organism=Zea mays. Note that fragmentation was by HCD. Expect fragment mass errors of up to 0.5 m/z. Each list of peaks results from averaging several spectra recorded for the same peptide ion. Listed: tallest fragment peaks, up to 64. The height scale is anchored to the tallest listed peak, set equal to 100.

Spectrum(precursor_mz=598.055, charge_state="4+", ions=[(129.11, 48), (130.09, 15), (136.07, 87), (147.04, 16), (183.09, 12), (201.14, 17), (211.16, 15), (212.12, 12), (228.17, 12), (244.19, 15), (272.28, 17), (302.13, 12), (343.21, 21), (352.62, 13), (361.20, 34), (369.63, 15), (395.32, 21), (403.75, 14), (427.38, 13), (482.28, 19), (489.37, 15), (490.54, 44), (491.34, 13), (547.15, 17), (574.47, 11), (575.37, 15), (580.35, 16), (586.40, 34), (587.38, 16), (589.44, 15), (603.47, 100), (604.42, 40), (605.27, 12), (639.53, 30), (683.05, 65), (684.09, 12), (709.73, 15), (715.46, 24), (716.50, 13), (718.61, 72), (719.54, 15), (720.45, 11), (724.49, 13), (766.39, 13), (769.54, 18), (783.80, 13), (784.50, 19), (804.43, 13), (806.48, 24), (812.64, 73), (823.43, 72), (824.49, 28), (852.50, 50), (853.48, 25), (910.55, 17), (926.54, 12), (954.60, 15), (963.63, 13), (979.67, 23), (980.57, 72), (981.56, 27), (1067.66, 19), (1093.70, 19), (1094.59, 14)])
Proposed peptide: ARFNNYGMASALIQHEWRPK
Match probability: 99%
Modifications: none; Theoretical neutral mass: 2388.1910 Da; Bonds covered: 15 of 19
What each peak is: 129.11 y1-H2O; 136.07 imm(Y); 147.04 y1; 211.16 b2-NH3; 228.17 b2; 244.19 y2; 302.13 b5²⁺; 489.37 b4; 575.37 a5; 586.40 y4; 587.38 y4+i; 603.47 b5; 604.42 b5+i; 639.53 y10²⁺; 683.05 y11²⁺; 715.46 y5; 716.50 y5+i; 718.61 y12²⁺; 766.39 b6; 769.54 b14²⁺; 812.64 y14²⁺; 823.43 b7; 824.49 b7+i; 852.50 y6; 853.48 y6+i; 954.60 b8; 980.57 y7; 981.56 y7+i; 1093.70 y8